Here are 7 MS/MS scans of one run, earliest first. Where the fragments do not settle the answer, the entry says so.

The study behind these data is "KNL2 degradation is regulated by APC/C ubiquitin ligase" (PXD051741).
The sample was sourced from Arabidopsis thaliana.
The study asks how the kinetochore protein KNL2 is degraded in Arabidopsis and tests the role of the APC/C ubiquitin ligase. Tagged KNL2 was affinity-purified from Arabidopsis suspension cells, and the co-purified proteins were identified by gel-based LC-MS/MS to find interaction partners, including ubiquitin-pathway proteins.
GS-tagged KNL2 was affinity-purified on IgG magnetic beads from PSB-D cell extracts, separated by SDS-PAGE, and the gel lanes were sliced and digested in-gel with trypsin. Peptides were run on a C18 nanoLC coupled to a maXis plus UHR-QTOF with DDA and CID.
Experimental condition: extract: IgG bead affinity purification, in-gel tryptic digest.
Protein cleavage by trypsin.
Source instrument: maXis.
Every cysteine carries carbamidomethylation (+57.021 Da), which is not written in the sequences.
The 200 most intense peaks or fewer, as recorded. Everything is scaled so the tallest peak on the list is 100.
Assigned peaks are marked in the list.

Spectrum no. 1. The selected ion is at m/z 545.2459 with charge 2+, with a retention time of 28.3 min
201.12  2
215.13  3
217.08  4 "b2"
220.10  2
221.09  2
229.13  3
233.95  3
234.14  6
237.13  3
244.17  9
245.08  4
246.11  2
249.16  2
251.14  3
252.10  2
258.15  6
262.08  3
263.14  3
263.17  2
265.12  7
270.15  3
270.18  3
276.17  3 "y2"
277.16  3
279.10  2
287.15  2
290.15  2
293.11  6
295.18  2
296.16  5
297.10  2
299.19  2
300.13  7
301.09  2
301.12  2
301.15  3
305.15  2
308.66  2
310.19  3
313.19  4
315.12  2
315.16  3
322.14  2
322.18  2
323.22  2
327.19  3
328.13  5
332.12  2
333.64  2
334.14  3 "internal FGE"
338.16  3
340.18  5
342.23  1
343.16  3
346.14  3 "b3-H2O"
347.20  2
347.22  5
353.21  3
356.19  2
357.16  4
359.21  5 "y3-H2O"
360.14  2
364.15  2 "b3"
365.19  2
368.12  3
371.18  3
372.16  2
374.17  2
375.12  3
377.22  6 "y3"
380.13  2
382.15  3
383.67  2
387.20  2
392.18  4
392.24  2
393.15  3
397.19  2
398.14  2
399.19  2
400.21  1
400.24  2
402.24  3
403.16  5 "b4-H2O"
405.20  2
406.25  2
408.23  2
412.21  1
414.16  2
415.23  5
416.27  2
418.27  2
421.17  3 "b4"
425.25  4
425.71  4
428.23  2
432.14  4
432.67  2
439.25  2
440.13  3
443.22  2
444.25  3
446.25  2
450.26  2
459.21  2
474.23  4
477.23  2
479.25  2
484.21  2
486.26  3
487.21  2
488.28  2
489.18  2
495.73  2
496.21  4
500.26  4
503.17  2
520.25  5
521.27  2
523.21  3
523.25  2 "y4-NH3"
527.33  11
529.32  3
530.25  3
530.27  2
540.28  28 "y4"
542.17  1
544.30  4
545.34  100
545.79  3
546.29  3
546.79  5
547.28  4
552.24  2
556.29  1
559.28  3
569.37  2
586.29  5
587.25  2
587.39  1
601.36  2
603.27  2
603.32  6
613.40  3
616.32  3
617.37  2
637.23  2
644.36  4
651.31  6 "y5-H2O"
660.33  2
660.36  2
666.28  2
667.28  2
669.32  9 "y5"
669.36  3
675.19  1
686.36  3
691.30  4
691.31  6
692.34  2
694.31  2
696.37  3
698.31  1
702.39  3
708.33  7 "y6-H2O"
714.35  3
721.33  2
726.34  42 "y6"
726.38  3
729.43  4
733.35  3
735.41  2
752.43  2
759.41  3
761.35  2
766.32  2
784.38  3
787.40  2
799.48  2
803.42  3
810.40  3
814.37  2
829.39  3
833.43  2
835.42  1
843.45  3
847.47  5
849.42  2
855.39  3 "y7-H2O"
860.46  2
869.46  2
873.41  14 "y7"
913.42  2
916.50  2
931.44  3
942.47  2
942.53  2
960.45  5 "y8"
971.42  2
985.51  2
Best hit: ESFGEYTTR
ID confidence: 0.99
Next best: none in contention
Modifications: none | Chemical formula: C47H68N12O18 | Residues whose order the peaks leave open: T8-R9

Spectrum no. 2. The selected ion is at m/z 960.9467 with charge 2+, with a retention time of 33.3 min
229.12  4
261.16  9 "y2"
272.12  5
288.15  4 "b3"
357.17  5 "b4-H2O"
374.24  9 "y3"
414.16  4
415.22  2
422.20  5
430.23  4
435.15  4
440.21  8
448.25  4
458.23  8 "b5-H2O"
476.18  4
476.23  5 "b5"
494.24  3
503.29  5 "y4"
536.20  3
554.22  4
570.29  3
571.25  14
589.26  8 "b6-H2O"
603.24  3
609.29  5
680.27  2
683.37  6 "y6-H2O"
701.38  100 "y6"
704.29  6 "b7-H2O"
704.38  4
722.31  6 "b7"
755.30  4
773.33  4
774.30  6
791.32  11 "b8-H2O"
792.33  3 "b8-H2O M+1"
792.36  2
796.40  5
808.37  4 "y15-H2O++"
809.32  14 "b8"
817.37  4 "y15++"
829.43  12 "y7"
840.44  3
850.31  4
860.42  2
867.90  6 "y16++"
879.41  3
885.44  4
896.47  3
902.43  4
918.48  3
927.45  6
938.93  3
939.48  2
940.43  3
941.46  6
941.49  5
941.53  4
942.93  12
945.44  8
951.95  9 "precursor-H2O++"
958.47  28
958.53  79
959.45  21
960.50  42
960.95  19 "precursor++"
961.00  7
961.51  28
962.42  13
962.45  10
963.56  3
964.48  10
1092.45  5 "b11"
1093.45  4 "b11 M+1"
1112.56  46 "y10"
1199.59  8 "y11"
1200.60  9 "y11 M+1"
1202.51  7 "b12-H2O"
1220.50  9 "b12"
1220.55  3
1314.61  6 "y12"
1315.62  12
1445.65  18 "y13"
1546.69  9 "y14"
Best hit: SVTSTMDSPDAQPTELNK
ID confidence: 0.99
Next best: none in contention
Modifications: none | Chemical formula: C78H129N21O33S | Residues whose order the peaks leave open: S1-V2, P9-A11, P13-T14, N17-K18

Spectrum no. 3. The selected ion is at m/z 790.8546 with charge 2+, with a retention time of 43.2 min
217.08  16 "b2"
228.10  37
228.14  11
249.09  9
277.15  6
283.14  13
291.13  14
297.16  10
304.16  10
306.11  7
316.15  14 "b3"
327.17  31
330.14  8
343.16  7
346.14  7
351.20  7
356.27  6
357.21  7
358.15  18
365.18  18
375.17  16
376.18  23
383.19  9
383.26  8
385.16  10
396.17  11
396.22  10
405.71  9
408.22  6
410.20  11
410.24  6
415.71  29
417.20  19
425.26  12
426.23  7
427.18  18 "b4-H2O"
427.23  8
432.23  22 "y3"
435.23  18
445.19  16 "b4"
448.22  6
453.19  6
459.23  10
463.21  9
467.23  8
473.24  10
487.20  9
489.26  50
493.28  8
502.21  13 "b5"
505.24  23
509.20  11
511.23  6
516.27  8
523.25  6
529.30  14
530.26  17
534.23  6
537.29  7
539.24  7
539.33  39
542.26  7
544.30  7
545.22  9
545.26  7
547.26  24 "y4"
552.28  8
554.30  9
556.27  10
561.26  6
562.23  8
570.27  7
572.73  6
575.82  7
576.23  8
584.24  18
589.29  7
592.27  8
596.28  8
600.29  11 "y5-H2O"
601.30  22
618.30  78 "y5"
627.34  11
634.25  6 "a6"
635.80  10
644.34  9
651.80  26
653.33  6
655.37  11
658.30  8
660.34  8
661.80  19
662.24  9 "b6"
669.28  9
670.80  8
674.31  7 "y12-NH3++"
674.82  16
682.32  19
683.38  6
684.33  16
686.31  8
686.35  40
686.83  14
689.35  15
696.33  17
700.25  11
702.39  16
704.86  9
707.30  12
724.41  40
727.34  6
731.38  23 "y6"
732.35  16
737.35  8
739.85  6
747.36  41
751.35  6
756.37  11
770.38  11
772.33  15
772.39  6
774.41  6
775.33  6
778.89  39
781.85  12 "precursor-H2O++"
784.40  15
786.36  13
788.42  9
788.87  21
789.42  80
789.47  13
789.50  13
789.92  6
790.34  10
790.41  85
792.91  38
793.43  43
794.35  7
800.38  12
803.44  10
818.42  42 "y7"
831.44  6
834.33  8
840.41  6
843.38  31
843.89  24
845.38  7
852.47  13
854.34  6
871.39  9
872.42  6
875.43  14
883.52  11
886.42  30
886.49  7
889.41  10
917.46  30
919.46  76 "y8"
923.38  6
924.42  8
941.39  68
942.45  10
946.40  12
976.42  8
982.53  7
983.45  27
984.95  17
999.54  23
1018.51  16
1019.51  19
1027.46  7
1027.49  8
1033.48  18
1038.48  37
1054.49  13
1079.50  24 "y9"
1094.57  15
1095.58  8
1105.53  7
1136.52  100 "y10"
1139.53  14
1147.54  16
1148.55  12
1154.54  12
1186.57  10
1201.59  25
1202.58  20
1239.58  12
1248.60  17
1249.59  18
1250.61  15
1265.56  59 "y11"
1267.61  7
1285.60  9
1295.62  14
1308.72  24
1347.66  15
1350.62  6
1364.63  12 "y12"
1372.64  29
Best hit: SEVEGCTSIADWAR
ID confidence: 0.99
Next best: none in contention
Modifications: only the fixed ones | Chemical formula: C65H101N19O25S | Residues whose order the peaks leave open: S1-E2, W12-R14

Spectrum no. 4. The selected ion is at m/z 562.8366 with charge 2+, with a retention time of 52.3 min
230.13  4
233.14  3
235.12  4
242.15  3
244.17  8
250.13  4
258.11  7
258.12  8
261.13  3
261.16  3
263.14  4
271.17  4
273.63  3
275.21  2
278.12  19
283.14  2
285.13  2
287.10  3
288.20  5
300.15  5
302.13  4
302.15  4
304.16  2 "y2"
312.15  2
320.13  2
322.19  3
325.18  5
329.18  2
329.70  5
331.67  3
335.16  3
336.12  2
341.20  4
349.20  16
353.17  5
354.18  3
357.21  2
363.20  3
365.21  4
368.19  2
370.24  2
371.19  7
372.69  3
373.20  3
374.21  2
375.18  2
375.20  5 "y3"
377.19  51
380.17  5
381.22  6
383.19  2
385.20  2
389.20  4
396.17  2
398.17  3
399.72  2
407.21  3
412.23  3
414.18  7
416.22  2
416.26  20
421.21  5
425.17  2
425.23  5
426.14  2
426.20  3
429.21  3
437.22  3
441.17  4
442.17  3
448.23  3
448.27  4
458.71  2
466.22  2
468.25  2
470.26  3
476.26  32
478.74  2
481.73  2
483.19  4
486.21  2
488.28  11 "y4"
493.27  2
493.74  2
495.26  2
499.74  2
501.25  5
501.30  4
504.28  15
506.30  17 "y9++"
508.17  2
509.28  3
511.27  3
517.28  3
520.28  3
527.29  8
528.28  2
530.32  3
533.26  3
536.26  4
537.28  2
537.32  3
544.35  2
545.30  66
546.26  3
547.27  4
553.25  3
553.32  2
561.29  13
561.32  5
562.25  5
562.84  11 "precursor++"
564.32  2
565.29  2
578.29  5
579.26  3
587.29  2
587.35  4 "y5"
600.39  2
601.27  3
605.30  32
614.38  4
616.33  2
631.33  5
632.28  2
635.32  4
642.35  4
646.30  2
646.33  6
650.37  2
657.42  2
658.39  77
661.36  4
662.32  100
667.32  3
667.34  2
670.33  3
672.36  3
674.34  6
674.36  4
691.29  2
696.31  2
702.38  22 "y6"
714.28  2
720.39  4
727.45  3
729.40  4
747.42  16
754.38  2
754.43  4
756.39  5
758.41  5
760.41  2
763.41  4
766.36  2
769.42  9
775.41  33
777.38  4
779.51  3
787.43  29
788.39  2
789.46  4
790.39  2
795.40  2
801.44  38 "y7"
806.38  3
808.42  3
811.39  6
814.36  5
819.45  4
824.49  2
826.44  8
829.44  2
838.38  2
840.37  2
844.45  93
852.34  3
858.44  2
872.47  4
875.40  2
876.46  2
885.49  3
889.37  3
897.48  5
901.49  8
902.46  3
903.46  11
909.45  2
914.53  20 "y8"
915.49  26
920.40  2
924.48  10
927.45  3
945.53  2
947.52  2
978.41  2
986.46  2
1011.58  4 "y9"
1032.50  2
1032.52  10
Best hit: LPIVDVIAER
ID confidence: 0.90
Next best: none in contention
Modifications: none | Chemical formula: C51H89N13O15 | Residues whose order the peaks leave open: E9-R10

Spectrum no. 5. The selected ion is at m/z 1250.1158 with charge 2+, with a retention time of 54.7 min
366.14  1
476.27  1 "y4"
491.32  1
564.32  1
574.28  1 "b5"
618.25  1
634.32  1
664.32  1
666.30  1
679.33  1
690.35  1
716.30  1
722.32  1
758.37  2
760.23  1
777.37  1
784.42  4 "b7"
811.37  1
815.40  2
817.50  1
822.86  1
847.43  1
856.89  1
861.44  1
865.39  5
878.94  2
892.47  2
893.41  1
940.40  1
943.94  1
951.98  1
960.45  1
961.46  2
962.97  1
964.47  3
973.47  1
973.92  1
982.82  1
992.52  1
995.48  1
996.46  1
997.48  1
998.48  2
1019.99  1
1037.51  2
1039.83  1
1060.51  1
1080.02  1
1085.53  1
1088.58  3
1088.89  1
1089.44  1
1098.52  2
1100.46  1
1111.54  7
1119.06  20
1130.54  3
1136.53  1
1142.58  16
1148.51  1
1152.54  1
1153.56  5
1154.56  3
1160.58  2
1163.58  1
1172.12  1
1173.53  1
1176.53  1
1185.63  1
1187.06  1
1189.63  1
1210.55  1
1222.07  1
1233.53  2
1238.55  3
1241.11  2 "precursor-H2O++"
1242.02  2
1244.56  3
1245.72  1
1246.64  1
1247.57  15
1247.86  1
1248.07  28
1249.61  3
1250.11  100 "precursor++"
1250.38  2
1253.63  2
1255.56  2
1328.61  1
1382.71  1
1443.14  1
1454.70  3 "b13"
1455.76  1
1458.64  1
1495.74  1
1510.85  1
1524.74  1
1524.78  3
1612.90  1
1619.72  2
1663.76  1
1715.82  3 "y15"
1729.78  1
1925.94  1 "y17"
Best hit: YLPAEPIPDTNDQQDNLVESIK
ID confidence: 0.60
Next best: none in contention

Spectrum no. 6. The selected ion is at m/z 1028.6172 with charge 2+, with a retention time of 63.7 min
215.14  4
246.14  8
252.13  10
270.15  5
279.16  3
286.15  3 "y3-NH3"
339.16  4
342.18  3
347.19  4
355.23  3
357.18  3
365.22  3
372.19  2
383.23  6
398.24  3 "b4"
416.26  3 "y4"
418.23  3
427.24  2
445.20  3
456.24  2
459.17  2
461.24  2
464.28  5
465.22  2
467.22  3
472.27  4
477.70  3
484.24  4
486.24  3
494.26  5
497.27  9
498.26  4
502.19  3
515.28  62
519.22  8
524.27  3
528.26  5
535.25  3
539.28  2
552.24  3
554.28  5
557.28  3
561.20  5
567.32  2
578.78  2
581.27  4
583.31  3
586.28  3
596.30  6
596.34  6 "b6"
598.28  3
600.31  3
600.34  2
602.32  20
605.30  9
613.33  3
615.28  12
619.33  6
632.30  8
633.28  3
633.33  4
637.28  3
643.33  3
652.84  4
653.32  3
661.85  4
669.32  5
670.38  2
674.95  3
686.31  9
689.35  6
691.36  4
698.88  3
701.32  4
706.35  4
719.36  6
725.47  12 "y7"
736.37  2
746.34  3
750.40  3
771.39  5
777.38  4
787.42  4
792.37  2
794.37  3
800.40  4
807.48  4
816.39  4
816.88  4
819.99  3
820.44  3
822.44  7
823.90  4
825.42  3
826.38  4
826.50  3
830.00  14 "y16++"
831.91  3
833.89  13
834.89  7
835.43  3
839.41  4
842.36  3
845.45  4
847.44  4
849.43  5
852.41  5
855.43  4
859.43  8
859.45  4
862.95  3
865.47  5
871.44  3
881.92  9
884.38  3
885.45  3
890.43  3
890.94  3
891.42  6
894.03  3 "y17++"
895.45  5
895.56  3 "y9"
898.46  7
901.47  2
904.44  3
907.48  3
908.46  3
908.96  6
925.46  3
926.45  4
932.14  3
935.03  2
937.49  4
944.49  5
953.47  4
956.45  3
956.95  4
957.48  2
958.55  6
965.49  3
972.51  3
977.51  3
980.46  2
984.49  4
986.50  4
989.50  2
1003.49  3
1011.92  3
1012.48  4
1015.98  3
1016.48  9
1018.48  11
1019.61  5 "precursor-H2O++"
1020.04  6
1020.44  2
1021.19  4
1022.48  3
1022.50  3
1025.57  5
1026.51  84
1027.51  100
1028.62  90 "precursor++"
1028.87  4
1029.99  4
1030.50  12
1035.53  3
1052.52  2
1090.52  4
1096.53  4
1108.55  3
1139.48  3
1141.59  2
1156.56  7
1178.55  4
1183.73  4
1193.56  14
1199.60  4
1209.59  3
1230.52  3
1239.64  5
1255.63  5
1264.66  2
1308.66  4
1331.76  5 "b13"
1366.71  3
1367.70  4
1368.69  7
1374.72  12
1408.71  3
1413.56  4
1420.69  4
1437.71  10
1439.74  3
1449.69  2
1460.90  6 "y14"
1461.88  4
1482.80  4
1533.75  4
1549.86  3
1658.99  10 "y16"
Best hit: GIVQPTPIQVQGLPVILAGR
ID confidence: 0.60
Next best: none in contention

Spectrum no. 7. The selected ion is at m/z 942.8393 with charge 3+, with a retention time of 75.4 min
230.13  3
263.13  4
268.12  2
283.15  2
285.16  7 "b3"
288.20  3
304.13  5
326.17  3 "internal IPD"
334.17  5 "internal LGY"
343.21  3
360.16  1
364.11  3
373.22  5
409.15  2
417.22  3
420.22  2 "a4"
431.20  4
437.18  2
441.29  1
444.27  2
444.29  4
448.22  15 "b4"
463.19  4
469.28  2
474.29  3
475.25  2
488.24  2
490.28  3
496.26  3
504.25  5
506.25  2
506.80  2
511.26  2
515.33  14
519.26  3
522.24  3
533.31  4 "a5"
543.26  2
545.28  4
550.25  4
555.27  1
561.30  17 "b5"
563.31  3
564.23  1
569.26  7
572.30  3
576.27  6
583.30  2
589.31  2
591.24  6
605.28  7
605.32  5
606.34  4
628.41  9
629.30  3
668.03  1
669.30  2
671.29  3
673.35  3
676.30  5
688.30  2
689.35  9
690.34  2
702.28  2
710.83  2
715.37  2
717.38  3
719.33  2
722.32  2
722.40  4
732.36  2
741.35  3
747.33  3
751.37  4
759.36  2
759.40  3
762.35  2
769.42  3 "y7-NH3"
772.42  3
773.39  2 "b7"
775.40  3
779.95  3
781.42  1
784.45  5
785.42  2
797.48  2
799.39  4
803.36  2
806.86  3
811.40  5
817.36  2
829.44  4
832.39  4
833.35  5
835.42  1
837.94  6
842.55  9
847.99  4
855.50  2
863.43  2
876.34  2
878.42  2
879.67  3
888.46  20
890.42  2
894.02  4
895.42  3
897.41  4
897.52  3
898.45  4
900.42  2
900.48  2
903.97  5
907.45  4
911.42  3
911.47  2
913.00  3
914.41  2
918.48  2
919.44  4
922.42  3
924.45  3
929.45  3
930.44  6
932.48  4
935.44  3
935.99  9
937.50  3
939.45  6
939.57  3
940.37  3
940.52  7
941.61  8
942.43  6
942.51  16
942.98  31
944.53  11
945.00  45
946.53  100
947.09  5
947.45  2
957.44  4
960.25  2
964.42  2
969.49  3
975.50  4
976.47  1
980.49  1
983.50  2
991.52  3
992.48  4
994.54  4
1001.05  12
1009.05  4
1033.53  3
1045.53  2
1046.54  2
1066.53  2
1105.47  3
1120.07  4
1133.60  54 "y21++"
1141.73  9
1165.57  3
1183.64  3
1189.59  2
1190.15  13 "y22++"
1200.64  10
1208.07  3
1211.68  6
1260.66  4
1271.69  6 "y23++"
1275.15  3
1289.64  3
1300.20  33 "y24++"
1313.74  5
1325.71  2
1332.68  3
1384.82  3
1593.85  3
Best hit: NLGYIPDLLDGTRPDLSTVIPNLAMK
ID confidence: 0.60
Next best: none in contention